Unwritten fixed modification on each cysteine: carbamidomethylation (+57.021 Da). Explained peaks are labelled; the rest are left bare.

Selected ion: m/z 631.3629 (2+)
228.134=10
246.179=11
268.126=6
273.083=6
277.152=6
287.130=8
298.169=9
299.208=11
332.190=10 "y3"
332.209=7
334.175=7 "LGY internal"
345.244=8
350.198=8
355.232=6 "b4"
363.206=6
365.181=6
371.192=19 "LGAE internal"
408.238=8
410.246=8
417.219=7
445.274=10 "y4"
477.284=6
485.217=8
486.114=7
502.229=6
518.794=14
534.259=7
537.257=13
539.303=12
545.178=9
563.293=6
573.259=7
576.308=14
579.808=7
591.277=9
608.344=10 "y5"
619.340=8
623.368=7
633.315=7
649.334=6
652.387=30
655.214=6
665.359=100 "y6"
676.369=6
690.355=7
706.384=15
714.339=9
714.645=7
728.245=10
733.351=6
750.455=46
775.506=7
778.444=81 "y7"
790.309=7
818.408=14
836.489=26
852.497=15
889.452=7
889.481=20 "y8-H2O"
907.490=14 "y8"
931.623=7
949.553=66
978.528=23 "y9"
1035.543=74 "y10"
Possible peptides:
1) LLGAELGYLNAK (prob. 99%)
Mods: none
Chemical formula: C58H96N14O17
Calculated mass: 1260.7078 Da
Backbone bonds with an ion: 8 of 11
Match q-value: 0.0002
Measured neutral mass: 1260.711 Da
Order taken from the database: N10-K12

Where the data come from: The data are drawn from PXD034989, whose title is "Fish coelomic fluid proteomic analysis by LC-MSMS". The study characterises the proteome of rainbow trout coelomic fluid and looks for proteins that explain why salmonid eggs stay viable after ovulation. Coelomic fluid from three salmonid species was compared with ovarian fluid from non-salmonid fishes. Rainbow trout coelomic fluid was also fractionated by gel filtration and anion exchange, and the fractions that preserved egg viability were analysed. The protease here was trypsin. Data were collected on timsTOF Pro.